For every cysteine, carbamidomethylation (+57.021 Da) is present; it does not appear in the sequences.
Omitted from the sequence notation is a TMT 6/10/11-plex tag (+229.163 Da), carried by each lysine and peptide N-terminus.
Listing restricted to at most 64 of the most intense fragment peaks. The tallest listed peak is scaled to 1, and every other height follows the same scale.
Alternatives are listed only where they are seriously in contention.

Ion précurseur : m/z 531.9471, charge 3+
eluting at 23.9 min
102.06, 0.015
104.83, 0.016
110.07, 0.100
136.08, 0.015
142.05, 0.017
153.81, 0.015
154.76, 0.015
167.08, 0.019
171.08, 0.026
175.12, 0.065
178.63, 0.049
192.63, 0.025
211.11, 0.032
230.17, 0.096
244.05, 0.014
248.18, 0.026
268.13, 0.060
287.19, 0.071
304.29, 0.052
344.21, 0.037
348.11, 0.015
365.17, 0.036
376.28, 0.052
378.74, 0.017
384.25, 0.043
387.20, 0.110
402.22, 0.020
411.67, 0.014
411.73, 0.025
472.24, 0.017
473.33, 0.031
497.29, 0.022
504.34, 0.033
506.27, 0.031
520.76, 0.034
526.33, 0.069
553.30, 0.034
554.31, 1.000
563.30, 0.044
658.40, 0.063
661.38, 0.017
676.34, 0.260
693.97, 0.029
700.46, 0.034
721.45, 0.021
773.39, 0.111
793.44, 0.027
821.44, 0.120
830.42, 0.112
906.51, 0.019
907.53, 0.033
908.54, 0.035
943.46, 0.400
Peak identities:
  554.31 b4
  943.46 y9
  676.34 y6
  821.44 b7
  830.42 y8
  773.39 y7
  387.20 y7++
  230.17 tag ion
  287.19 b1
  175.12 y1
  268.13 int. PP[Oxidation]G
  563.30 y5
  384.25 b2
  520.76 y10++
  211.11 int. PP[Oxidation]
  506.27 y4
  793.44 a7
  171.08 int. P[Oxidation]G
  497.29 b3
  472.24 y9++
Proposed peptide: GPP[Oxidation]GPP[Oxidation]GPP[Oxidation]GPSFR 0.90
Monoisotopic mass: 1592.8150 Da
Precursor error: +2.8 ppm
Explained intensity: 73%
Backbone bonds with an ion: 11 of 13
From protein: Collagen alpha-1(XVIII) chain (Col18a1, A0A8I6GLR1)
Protein positions: 891-904
Species: Rattus norvegicus
Residues the ladder does not order: P11-F13

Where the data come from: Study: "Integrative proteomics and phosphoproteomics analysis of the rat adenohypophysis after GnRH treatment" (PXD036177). In terms of species, the sample is from Rattus norvegicus. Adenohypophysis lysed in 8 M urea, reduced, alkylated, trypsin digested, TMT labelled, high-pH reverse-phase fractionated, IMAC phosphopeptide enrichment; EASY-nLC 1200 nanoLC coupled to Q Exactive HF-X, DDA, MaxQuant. Conditions of this sample: material: adenohypophysis; multiplexed conditions: negative control and GnRH (gonadorelin) treated. Cleavage enzyme: trypsin. These are HCD spectra.